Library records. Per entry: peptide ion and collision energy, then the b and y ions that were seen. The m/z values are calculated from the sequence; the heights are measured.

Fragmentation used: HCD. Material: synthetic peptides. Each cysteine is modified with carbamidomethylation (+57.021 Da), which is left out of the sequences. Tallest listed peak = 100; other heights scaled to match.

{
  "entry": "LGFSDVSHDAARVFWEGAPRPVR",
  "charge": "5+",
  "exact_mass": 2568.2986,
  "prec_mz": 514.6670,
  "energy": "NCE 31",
  "msms": [[806.447, 2, "y14^2+"], [751.382, 100, "y20^3+"], [722.371, 40, "y19^3+"], [684.029, 39, "y18^3+"], [657.359, 2, "y11^2+"], [651.006, 79, "y17^3+"], [621.996, 27, "y16^3+"], [607.825, 11, "y10^2+"], [576.309, 17, "y15^3+"], [537.967, 17, "y14^3+"], [534.291, 2, "y9^2+"], [514.288, 38, "y13^3+"], [376.730, 20, "y7^2+"], [175.119, 5, "y1"], [171.113, 15, "b2"]]
}

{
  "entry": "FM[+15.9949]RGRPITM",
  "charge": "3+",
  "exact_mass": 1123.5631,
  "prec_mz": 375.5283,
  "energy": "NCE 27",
  "msms": [[489.255, 23, "y8^2+"], [488.263, 95, "b8^2+"], [437.739, 100, "b7^2+"], [415.737, 6, "y7^2+"], [381.197, 10, "b6^2+"], [332.671, 7, "b5^2+"], [251.106, 16, "y2"], [150.058, 83, "y1"]]
}

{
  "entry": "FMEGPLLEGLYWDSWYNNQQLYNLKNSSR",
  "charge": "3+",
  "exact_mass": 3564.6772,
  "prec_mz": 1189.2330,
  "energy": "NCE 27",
  "msms": [[1741.862, 9, "y14"], [1644.292, 7, "y27^2+"], [1579.770, 28, "y26^2+"], [1578.798, 11, "y13"], [1552.237, 56, "b25^2+"], [1551.259, 17, "y25^2+"], [1464.755, 6, "y12"], [1446.191, 29, "y23^2+"], [1436.692, 4, "b12"], [1389.649, 71, "y22^2+"], [1350.712, 9, "y11"], [1325.128, 78, "y21^2+"], [1296.617, 16, "y20^2+"], [1250.613, 9, "b11"], [1240.075, 53, "y19^2+"], [1222.654, 15, "y10"], [1158.543, 50, "y18^2+"], [1094.595, 21, "y9"], [1087.549, 21, "b10"], [1065.504, 29, "y17^2+"], [1007.990, 32, "y16^2+"], [981.511, 30, "y8"], [974.465, 10, "b9"], [964.474, 15, "y15^2+"], [917.444, 29, "b8"], [871.434, 23, "y14^2+"], [818.448, 31, "y7"], [789.903, 21, "y13^2+"], [788.401, 48, "b7"], [732.881, 11, "y12^2+"], [704.405, 19, "y6"], [675.860, 5, "y11^2+"], [675.317, 37, "b6"], [611.831, 11, "y10^2+"], [591.321, 35, "y5"], [562.233, 3, "b5"], [547.801, 9, "y9^2+"], [491.259, 11, "y8^2+"], [465.180, 26, "b4"], [463.226, 62, "y4"], [409.728, 5, "y7^2+"], [408.159, 33, "b3"], [349.183, 27, "y3"], [279.116, 100, "b2"], [262.151, 10, "y2"], [175.119, 15, "y1"]]
}

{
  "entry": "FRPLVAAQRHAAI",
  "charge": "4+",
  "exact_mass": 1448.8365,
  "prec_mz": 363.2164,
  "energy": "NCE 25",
  "msms": [[837.469, 8, "y8"], [766.432, 9, "y7"], [695.395, 11, "y6"], [624.360, 3, "b11^2+"], [613.382, 9, "b5"], [588.841, 14, "b10^2+"], [567.336, 4, "y5"], [525.314, 4, "y10^2+"], [520.312, 6, "b9^2+"], [514.314, 100, "b4"], [468.772, 30, "y9^2+"], [440.255, 3, "b12^3+"], [434.930, 8, "y12^3+"], [419.238, 100, "y8^2+"], [416.576, 4, "b11^3+"], [411.235, 3, "y4"], [401.230, 8, "b3"], [392.896, 9, "b10^3+"], [383.720, 22, "y7^2+"], [382.896, 8, "y11^3+"], [348.201, 4, "y6^2+"], [312.851, 2, "y9^3+"], [307.195, 4, "b5^2+"], [304.177, 45, "b2"], [203.139, 13, "y2"], [132.102, 20, "y1"]]
}

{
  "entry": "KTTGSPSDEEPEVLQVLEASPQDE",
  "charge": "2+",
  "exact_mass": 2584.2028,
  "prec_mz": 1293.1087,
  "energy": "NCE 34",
  "msms": [[1598.754, 1, "b15"], [1470.696, 1, "b14"], [1357.612, 3, "b13"], [1258.543, 2, "b12"], [1228.606, 1, "y11"], [1129.501, 1, "b11"], [1115.521, 1, "y10"], [1032.448, 10, "b10"], [987.463, 1, "y9"], [970.478, 1, "b18^2+"], [905.957, 1, "b17^2+"], [903.405, 2, "b9"], [888.395, 3, "y8"], [849.415, 5, "b16^2+"], [799.881, 3, "b15^2+"], [775.310, 2, "y7"], [774.363, 4, "b8"], [735.852, 2, "b14^2+"], [679.310, 5, "b13^2+"], [659.336, 1, "b7"], [646.268, 3, "y6"], [629.775, 2, "b12^2+"], [575.231, 24, "y5"], [572.304, 1, "b6"], [488.199, 100, "y4"], [475.251, 5, "b5"], [391.146, 7, "y3"], [388.219, 1, "b4"], [331.198, 1, "b3"], [263.087, 1, "y2"], [230.150, 1, "b2"], [148.060, 2, "y1"]]
}